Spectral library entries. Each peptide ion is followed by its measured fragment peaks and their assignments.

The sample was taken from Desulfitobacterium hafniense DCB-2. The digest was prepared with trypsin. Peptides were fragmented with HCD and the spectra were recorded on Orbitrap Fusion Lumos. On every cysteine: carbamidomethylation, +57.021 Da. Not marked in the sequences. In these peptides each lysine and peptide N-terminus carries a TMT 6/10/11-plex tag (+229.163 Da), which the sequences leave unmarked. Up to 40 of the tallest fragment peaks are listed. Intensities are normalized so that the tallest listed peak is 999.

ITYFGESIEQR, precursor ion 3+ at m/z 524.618
102.056 Th, 120 [immonium E]
120.082 Th, 980 [immonium F]
136.077 Th, 230 [immonium Y]
158.094 Th, 66 [y1-NH3]
159.078 Th, 62 [internal GE-CO]
170.046 Th, 57
173.130 Th, 182
175.121 Th, 206 [y1]
187.073 Th, 118 [internal GE]
230.172 Th, 181 [whole tag]
240.100 Th, 56
256.095 Th, 59
269.127 Th, 51
286.154 Th, 127 [y2-NH3]
303.180 Th, 441 [y2]
315.262 Th, 132 [a1]
343.258 Th, 274 [b1]
380.160 Th, 58
397.187 Th, 62
400.280 Th, 95
414.213 Th, 76 [y3-H2O]
426.296 Th, 141 [b2-H2O]
432.224 Th, 469 [y3]
444.307 Th, 762 [b2]
545.309 Th, 228 [y4]
563.345 Th, 97
579.376 Th, 305 [a3]
589.361 Th, 178 [b3-H2O]
607.371 Th, 999 [b3]
632.342 Th, 635 [y5]
726.446 Th, 108 [a4]
743.374 Th, 56 [y6-H2O]
754.441 Th, 236 [b4]
761.385 Th, 144 [y6]
800.396 Th, 118 [y7-H2O]
811.462 Th, 316 [b5]
818.407 Th, 482 [y7]
912.511 Th, 56 [a6]
940.506 Th, 109 [b6]
1009.528 Th, 55 [b7-H2O]
Confidence in the match: 99%

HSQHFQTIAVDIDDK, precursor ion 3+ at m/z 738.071
110.072 Th, 987 [immonium H]
120.082 Th, 211 [immonium F]
136.077 Th, 209
178.252 Th, 502
212.105 Th, 164
226.121 Th, 202
230.172 Th, 805 [whole tag]
247.132 Th, 141
258.101 Th, 135
270.074 Th, 174
275.128 Th, 224
346.199 Th, 567
349.081 Th, 176
360.197 Th, 566 [b4^2+]
367.091 Th, 255
367.233 Th, 154 [b1]
376.280 Th, 999 [y1]
419.734 Th, 267
433.732 Th, 377 [b5^2+]
442.245 Th, 151
454.266 Th, 156 [b2]
467.124 Th, 316
485.135 Th, 947
491.308 Th, 312 [y2]
497.762 Th, 508 [b6^2+]
502.162 Th, 166
539.280 Th, 649 [b7-H2O^2+]
548.286 Th, 138 [b7^2+]
576.360 Th, 250
582.325 Th, 706 [b3]
606.335 Th, 312 [y3]
691.391 Th, 159 [a4]
719.385 Th, 440 [b4]
719.422 Th, 148 [y4]
789.473 Th, 135
834.449 Th, 406 [y5]
866.457 Th, 133 [b5]
886.527 Th, 965
933.517 Th, 250 [y6]
1004.555 Th, 418 [y7]
Confidence in the match: 99%

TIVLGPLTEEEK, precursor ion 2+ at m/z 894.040
110.072 Th, 53
173.151 Th, 73
175.120 Th, 56
175.158 Th, 48
176.161 Th, 84
178.251 Th, 174
186.154 Th, 48
188.161 Th, 71
230.172 Th, 952 [whole tag]
287.194 Th, 138
303.225 Th, 260 [a1]
313.210 Th, 66
331.220 Th, 823 [b1]
376.279 Th, 355 [y1]
400.279 Th, 70
414.295 Th, 106
416.310 Th, 314 [a2]
426.295 Th, 126 [b2-H2O]
443.322 Th, 67
444.306 Th, 984 [b2]
505.323 Th, 243 [y2]
515.380 Th, 231 [a3]
527.380 Th, 89
543.375 Th, 999 [b3]
628.465 Th, 64 [a4]
630.371 Th, 48
634.366 Th, 199 [y3]
656.460 Th, 415 [b4]
713.482 Th, 325 [b5]
763.409 Th, 141 [y4]
864.457 Th, 234 [y5]
923.619 Th, 70 [b7]
1074.597 Th, 378 [y7]
1113.607 Th, 81 [y8-H2O]
1131.618 Th, 692 [y8]
1244.702 Th, 353 [y9]
1282.754 Th, 56 [b10]
1343.771 Th, 155 [y10]
1456.855 Th, 61 [y11]
1628.945 Th, 80
Confidence in the match: 99%

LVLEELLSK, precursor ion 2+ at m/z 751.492
173.151 Th, 41
176.161 Th, 48
178.253 Th, 51
186.154 Th, 42
188.161 Th, 73
213.161 Th, 40 [internal VL]
230.172 Th, 999 [whole tag]
243.136 Th, 50 [internal LE]
259.094 Th, 37 [internal EE]
315.262 Th, 336 [a1]
343.257 Th, 639 [b1]
372.179 Th, 79 [internal LEE]
376.279 Th, 210 [y1]
414.331 Th, 125 [a2]
442.326 Th, 546 [b2]
463.312 Th, 370 [y2]
485.264 Th, 32 [internal LEEL]
527.416 Th, 41 [a3]
555.411 Th, 247 [b3]
576.396 Th, 233 [y3]
656.460 Th, 55 [a4]
684.455 Th, 342 [b4]
689.481 Th, 192 [y4]
742.484 Th, 33 [prec-H2O^2+]
785.503 Th, 119 [a5]
813.498 Th, 568 [b5]
818.525 Th, 186 [y5]
898.588 Th, 71 [a6]
926.583 Th, 360 [b6]
929.558 Th, 45 [y6-H2O]
947.568 Th, 201 [y6]
1039.668 Th, 170 [b7]
1060.653 Th, 300 [y7]
1126.701 Th, 55 [b8]
1159.722 Th, 236 [y8]
1272.806 Th, 78
1343.845 Th, 198
1344.843 Th, 210
1346.853 Th, 114
1347.850 Th, 121
Confidence in the match: 99%

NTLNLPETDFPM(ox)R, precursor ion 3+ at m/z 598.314
120.082 Th, 33 [immonium F]
175.121 Th, 82 [y1]
199.109 Th, 146 [internal PE-CO]
222.644 Th, 29
227.105 Th, 129 [internal PE]
230.172 Th, 73 [whole tag]
328.153 Th, 34 [internal PET]
338.185 Th, 88
344.216 Th, 105 [b1]
355.212 Th, 107 [y3-CH4SO]
401.238 Th, 33
402.184 Th, 31 [y3-NH3]
417.270 Th, 80 [a2]
419.211 Th, 72 [y3]
427.254 Th, 34 [b2-H2O]
443.181 Th, 48 [internal PETD]
445.265 Th, 467 [b2]
457.338 Th, 34
485.255 Th, 30
485.333 Th, 103
502.282 Th, 400 [y4-CH4SO]
514.324 Th, 48
530.355 Th, 59 [a3]
558.350 Th, 339 [b3]
566.280 Th, 105 [y4]
617.309 Th, 75 [y5-CH4SO]
627.372 Th, 40
644.399 Th, 130 [a4]
672.394 Th, 999 [b4]
681.308 Th, 36 [y5]
718.358 Th, 214 [y6-CH4SO]
757.484 Th, 90 [a5]
782.356 Th, 77 [y6]
785.478 Th, 163 [b5]
829.390 Th, 63
847.401 Th, 174 [y7-CH4SO]
911.400 Th, 57 [y7]
926.444 Th, 38
944.454 Th, 417 [y8-CH4SO]
1008.453 Th, 78 [y8]
Confidence in the match: 99%